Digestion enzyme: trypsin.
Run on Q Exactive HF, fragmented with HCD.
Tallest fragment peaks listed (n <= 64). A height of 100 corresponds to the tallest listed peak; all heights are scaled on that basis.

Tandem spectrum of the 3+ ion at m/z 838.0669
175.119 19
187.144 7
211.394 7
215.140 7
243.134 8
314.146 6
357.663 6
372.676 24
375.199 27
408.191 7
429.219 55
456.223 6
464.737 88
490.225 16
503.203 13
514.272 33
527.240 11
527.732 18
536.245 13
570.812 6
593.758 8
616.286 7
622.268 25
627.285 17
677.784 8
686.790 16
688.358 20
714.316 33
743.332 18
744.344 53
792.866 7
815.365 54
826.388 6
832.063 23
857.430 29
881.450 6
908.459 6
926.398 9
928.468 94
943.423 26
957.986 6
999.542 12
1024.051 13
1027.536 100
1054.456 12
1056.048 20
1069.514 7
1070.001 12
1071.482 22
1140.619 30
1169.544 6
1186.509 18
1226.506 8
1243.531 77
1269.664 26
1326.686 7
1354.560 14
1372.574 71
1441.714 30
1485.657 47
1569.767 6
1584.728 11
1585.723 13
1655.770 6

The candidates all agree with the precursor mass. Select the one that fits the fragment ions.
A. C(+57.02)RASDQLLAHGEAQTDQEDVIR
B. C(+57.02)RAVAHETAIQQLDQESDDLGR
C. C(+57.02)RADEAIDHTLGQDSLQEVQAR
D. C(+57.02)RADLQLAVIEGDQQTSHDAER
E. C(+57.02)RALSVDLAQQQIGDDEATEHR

Pick D, C(+57.02)RADLQLAVIEGDQQTSHDAER. A count of matched b and y ions gives 2 for A, 2 for B, 4 for C, 39 for D and 2 for E.

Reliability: confident
Fragment annotation: y_1 = 175.119 | IE-CO internal = 215.140 | IE internal = 243.134 | y_5++ = 314.146 | y_6++ = 357.663 | b_6++ = 372.676 | y_3 = 375.199 | b_7++ = 429.219 | b_8-NH3++ = 456.223 | b_8++ = 464.737 | y_4 = 490.225 | b_4 = 503.203 | b_9++ = 514.272 | y_9-H2O++ = 527.240 | y_9-NH3++ = 527.732 | y_9++ = 536.245 | b_10++ = 570.812 | y_10++ = 593.758 | b_5 = 616.286 | y_11++ = 622.268 | y_5 = 627.285 | y_12-H2O++ = 677.784 | y_12++ = 686.790 | y_6 = 714.316 | y_13++ = 743.332 | b_6 = 744.344 | y_14++ = 792.866 | y_7 = 815.365 | p-H2O+++ = 832.063 | b_7 = 857.430 | y_8-NH3 = 926.398 | b_8 = 928.468 | y_8 = 943.423 | a_9 = 999.542 | b_9 = 1027.536 | y_9-NH3 = 1054.456 | y_9 = 1071.482 | b_10 = 1140.619 | b_21++ = 1169.544 | y_10 = 1186.509 | y_11-NH3 = 1226.506 | y_11 = 1243.531 | b_11 = 1269.664 | b_12 = 1326.686 | y_12-H2O = 1354.560 | y_12 = 1372.574 | b_13 = 1441.714 | y_13 = 1485.657 | b_14 = 1569.767 | y_14 = 1584.728 | y_14 iso1 = 1585.723 | y_15 = 1655.770